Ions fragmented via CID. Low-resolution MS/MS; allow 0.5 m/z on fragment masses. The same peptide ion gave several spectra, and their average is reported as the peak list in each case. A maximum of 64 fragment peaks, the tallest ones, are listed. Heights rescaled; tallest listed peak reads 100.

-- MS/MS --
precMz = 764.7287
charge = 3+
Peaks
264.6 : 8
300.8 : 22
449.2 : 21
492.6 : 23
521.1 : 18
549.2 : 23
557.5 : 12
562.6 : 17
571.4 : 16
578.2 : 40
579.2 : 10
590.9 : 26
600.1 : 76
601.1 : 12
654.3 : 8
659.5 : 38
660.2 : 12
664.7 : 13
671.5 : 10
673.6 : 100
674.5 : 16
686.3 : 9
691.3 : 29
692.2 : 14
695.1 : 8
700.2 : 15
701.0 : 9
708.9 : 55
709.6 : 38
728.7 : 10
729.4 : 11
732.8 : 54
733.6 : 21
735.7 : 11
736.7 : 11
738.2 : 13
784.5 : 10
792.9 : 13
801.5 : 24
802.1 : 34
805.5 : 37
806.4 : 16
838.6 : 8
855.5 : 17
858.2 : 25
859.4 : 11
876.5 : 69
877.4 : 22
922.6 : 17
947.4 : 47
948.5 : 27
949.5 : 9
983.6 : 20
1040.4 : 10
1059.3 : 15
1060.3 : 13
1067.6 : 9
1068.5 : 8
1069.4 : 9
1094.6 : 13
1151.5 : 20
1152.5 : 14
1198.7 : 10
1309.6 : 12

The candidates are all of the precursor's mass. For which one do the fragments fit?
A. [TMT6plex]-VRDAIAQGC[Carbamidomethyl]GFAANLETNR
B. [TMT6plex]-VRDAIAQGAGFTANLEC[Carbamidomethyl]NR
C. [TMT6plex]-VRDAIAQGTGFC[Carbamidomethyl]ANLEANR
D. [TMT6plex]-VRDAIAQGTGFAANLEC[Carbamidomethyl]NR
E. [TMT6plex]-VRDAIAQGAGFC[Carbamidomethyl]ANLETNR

D, namely [TMT6plex]-VRDAIAQGTGFAANLEC[Carbamidomethyl]NR.

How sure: 0.99
Interpreted peaks:
ion	m/z
y3	449.2
y4	578.2
y5	691.3
y6	805.5
y7	876.5
y8	947.4
y9	1094.6
y10	1151.5
y12	1309.6
b3²⁺	300.8
b4	671.5
b5	784.5
b6	855.5
b7	983.6
b7²⁺	492.6
b8²⁺	521.1
b9²⁺	571.4
b10	1198.7
b10²⁺	600.1
b11²⁺	673.6
b12²⁺	708.9
b14²⁺	801.5
b15²⁺	858.2
b16²⁺	922.6
b10-H2O²⁺	590.9
y4 M+1	579.2
y5 M+1	692.2
y6 M+1	806.4
y7 M+1	877.4
y8 M+1	948.5
y10 M+1	1152.5